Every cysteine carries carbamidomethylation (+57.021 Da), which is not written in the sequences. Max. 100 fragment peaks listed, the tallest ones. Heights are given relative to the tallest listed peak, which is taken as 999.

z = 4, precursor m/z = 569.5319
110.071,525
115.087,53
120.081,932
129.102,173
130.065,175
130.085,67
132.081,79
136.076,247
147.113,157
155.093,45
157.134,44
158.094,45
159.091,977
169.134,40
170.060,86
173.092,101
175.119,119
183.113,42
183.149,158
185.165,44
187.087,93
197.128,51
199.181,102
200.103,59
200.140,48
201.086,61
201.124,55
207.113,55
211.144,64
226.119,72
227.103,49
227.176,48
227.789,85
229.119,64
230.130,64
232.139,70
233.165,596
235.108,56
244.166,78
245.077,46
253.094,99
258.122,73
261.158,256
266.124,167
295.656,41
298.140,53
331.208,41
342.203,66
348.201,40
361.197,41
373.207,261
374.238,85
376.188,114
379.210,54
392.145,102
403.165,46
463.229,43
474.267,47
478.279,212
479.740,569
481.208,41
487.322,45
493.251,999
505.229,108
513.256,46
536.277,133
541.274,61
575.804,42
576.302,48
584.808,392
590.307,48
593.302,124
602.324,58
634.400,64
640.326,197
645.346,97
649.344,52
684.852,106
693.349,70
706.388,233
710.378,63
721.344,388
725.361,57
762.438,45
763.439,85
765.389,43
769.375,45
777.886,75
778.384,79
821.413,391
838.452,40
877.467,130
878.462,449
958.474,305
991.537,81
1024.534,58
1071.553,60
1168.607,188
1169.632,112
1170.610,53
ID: HQLGGPMWAEPIHDLDFVGR
Chance of being right: 99%
Theoretical neutral mass: 2274.1004 Da
Bonds covered: 16 of 19
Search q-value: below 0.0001
Protein's organism: Mus musculus
Order not shown by the fragments: H1-Q2, A9-E10
Labelled peaks: 110.071 [imm H], 120.081 [imm F], 158.094 [y(1)-NH3], 159.091 [imm W], 173.092 [AE-CO internal], 175.119 [y(1)], 183.149 [PI-CO internal], 201.086 [AE internal], 201.124 [DL-CO internal], 211.144 [PI internal], 227.103 [EP internal], 229.119 [DL internal], 230.130 [WA-CO internal], 232.139 [y(2)], 253.094 [HD internal], 258.122 [WA internal], 266.124 [b(2)], 295.656 [b(6)^2], 298.140 [AEP internal], 331.208 [y(3)], 348.201 [PIH internal], 361.197 [b(3)-H2O], 376.188 [LDF internal], 379.210 [b(3)], 463.229 [PIHD internal], 478.279 [y(4)], 479.740 [y(8)^2], 493.251 [b(5)], 536.277 [y(9)^2], 575.804 [y(10)-H2O^2], 576.302 [y(10)-NH3^2], 584.808 [y(10)^2], 590.307 [b(6)], 593.302 [y(5)], 640.326 [y(11)-H2O^2], 684.852 [y(12)^2], 693.349 [a(7)], 706.388 [y(6)], 721.344 [b(7)], 769.375 [y(13)-NH3^2], 777.886 [y(13)^2], 778.384 [y(13)^2+i], 821.413 [y(7)], 958.474 [y(8)], 1071.553 [y(9)], 1168.607 [y(10)]

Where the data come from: Material from Mus musculus was analysed. Enzyme used for proteolysis: trypsin. These are HCD spectra acquired on Orbitrap Exploris 480.